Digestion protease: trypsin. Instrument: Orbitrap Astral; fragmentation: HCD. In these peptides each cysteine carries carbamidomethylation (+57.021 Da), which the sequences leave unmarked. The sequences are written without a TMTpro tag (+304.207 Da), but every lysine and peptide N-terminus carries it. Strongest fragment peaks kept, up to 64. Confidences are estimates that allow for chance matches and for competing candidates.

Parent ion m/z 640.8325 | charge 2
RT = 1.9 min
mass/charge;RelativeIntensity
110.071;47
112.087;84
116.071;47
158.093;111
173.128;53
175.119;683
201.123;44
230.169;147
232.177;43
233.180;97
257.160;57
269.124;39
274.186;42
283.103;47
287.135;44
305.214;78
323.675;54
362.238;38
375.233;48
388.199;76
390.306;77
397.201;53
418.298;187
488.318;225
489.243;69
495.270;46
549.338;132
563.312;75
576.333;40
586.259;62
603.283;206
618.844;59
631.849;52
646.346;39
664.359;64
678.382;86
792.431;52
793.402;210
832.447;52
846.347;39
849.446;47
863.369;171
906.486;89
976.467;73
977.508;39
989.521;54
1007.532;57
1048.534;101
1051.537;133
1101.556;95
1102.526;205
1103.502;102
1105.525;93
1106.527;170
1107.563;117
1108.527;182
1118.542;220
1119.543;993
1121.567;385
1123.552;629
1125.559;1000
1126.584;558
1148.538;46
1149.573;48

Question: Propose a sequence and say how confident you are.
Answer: IMENGQER
Conf.: secure

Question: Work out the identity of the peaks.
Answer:
- y1+, 175.119
- y5+, 603.283
- b1+, 418.298
- y7+, 863.369
- b2+, 549.338
- y1-NH3+, 158.093
- b3+, 678.382
- imm. R-NH3, 112.087
- whole tag, 305.214
- a1+, 390.306
- y4+, 489.243
- y5-NH3+, 586.259
- b4+, 792.431
- b5+, 849.446
- y2-NH3+, 287.135
- y7-NH3+, 846.347
- b6+, 977.508
Apparently also in the isolation window: GSNTELTVR [z=2] - y2+ 274.186, y3+ 375.233, y4+ 488.318, b3+ 563.312, b4+ 664.359, b5+ 793.402, y7+ 832.447, b6+ 906.486, b7+ 1007.532